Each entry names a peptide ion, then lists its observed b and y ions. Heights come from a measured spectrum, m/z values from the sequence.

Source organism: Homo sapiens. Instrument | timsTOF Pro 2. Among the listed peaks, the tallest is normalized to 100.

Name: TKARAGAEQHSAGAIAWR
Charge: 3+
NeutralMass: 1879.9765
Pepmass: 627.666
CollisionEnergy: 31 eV
mz: [337.193, 372.711, 545.319, 604.810, 613.307, 616.357, 633.321, 668.839, 673.378, 744.415, 790.906, 1265.635]
h: [100, 77, 58, 86, 91, 74, 59, 59, 78, 55, 92, 49]
ann: ["y6++", "y7++", "y4", "b12++", "y11++", "y5", "b13++", "b14++", "y6", "y7", "y15++", "b13"]

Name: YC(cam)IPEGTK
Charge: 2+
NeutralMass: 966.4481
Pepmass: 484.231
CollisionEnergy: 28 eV
mz: [305.182, 324.101, 434.225, 437.185, 531.277, 644.361, 804.392]
h: [44, 60, 26, 45, 100, 68, 26]
ann: ["y3", "b2", "y4", "b3", "y5", "y6", "y7"]

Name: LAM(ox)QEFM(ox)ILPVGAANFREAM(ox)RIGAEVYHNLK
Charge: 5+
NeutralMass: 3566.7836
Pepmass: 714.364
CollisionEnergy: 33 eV
mz: [260.197, 332.164, 511.299, 589.265, 674.362, 736.333, 883.369, 902.473, 996.453, 1061.527, 1109.537]
h: [69, 62, 55, 18, 64, 44, 100, 65, 71, 53, 70]
ann: ["y2", "b3", "y4", "b5", "y5", "b6", "b7", "y7", "b8", "b19++", "b9"]

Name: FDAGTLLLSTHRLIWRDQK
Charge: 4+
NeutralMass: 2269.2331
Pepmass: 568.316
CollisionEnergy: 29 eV
mz: [263.103, 391.161, 546.299, 605.293, 626.357, 676.881, 713.396, 720.397, 732.379, 776.939, 833.481, 845.463, 890.023, 969.058]
h: [73, 12, 59, 39, 60, 36, 100, 61, 37, 69, 34, 19, 39, 50]
ann: ["b2", "b4", "y4", "b6", "y9++", "y10++", "b13++", "y11++", "y5", "y12++", "y13++", "y6", "y14++", "y16++"]

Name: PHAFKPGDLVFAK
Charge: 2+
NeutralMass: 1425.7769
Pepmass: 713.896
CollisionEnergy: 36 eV
mz: [218.150, 235.119, 306.156, 365.218, 453.224, 464.287, 577.371, 581.319, 692.398, 735.394, 846.472, 974.567, 1062.573, 1121.635, 1192.672, 1280.679]
h: [81, 93, 50, 55, 68, 34, 47, 15, 54, 38, 100, 54, 32, 10, 12, 11]
ann: ["y2", "b2", "b3", "y3", "b4", "y4", "y5", "b5", "y6", "b7", "y8", "y9", "b10", "y10", "y11", "b12"]

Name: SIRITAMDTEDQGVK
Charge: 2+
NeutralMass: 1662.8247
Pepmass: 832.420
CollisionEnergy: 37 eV
mz: [431.261, 642.393, 773.434, 776.378, 888.461, 891.405, 1118.551, 1233.578, 1361.637, 1418.658]
h: [86, 43, 34, 100, 34, 70, 44, 56, 34, 35]
ann: ["y4", "b6", "b7", "y7", "b8", "y8", "b10", "b11", "b12", "b13"]

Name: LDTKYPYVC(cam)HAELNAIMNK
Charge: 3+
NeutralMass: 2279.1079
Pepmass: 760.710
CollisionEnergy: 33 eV
mz: [261.156, 392.196, 458.261, 570.773, 621.324, 639.303, 650.810, 674.821, 690.360, 700.345, 739.343, 781.876, 803.444, 830.403, 852.906, 881.440, 888.425, 911.934, 932.487, 944.967, 980.509, 1003.524, 1084.019, 1140.539, 1140.583]
h: [50, 36, 33, 32, 62, 4, 62, 60, 29, 42, 32, 32, 17, 39, 31, 10, 100, 45, 25, 54, 23, 38, 47, 35, 23]
ann: ["y2", "y3", "b4", "b9++", "b5", "b10++", "y11++", "b11++", "y6", "y12++", "b12++", "y13++", "y7", "y14++", "b14++", "b7", "b15++", "y15++", "y8", "b16++", "b8", "y9", "y18++", "b9", "y10"]

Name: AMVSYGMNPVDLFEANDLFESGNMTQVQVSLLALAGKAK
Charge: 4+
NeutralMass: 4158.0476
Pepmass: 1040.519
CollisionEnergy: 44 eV
mz: [389.185, 403.266, 552.249, 587.388, 609.270, 649.414, 658.425, 713.443, 740.311, 763.967, 771.509, 854.354, 884.593, 915.019, 951.406, 958.535, 971.625, 1023.057, 1050.475, 1070.693, 1096.591, 1153.133, 1210.646, 1267.668, 1278.586, 1297.820, 1303.186, 1367.708, 1441.242]
h: [60, 51, 44, 30, 69, 50, 33, 22, 44, 100, 56, 68, 24, 73, 34, 34, 22, 46, 37, 23, 48, 52, 23, 29, 18, 19, 30, 49, 40]
ann: ["b4", "y4", "b5", "y6", "b6", "y13++", "y7", "y14++", "b7", "y15++", "y8", "b8", "y9", "y18++", "b9", "y19++", "y10", "y20++", "b10", "y11", "y21++", "y22++", "y23++", "y24++", "b12", "y13", "y25++", "y26++", "y27++"]

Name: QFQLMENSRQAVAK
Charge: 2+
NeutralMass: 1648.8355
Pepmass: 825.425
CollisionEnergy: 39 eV
mz: [218.150, 388.255, 404.193, 517.277, 759.447, 873.490, 1002.533, 1133.573, 1333.632, 1374.716, 1503.737]
h: [84, 28, 84, 80, 9, 60, 41, 49, 43, 55, 100]
ann: ["y2", "y4", "b3", "b4", "y7", "y8", "y9", "y10", "b11", "y12", "b13"]

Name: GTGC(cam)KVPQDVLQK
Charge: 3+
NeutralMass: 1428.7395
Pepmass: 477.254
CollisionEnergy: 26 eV
mz: [376.129, 388.255, 414.235, 487.324, 602.351, 603.292, 607.832, 636.342, 730.409, 827.462, 926.531, 1054.625]
h: [52, 35, 100, 34, 53, 48, 62, 27, 41, 67, 46, 30]
ann: ["b4", "y3", "y7++", "y4", "y5", "b6", "y10++", "y11++", "y6", "y7", "y8", "y9"]